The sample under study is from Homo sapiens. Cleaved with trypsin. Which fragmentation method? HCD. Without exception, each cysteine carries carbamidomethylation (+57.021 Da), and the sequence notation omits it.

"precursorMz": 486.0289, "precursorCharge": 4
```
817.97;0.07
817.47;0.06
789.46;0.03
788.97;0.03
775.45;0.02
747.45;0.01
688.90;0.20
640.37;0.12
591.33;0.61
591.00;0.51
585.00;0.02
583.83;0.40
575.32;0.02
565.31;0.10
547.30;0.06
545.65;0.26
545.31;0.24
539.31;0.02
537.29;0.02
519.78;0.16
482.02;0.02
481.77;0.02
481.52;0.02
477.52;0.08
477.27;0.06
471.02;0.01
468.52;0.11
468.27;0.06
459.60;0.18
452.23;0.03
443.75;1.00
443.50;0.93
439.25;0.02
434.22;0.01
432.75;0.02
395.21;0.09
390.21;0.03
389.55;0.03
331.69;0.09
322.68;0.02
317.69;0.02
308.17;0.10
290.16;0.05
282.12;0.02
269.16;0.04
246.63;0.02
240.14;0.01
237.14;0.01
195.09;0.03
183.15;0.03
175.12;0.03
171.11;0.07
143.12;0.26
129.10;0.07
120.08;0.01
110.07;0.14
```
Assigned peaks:
110.07: imm H
120.08: imm F
143.12: a2
171.11: b2
175.12: y1
195.09: HG internal
237.14: VH internal
282.12: HGS internal
290.16: b3-H2O
308.17: b3
322.68: b7-H2O 2+
331.69: b7 2+
389.55: y9 3+
390.21: y3
395.21: HGSL internal
434.22: b5-H2O
443.50: y15 4+
443.75: y15 4+ M+1
452.23: b5
459.60: y11 3+
468.27: y16 4+
468.52: y16 4+ M+1
481.52: precursor-H2O 4+
481.77: precursor-NH3 4+
482.02: precursor-NH3 4+ M+1
519.78: y8 2+
545.31: y14 3+
545.65: y14 3+ M+1
547.30: b6-H2O
565.31: b6
575.32: y9-NH3 2+
583.83: y9 2+
591.00: y15 3+
591.33: y15 3+ M+1
640.37: y10 2+
688.90: y11 2+
747.45: a8
775.45: b8
817.47: y14 2+
817.97: y14 2+ M+1
Rank 1: AVHGSLPIKMRITFSQR (prob. 99%)
Modified residues: none
Calculated monoisotopic mass: 1940.0778 Da
Precursor mass error: +4.5 ppm
Bonds covered: 10 of 16
Protein match: Pre-mRNA-processing factor 39 (PRPF39, Q86UA1)
Residues: 556-572
Taxon: Homo sapiens
Order not fixed by the main ion series: G4-S5, M10-F14, S15-Q16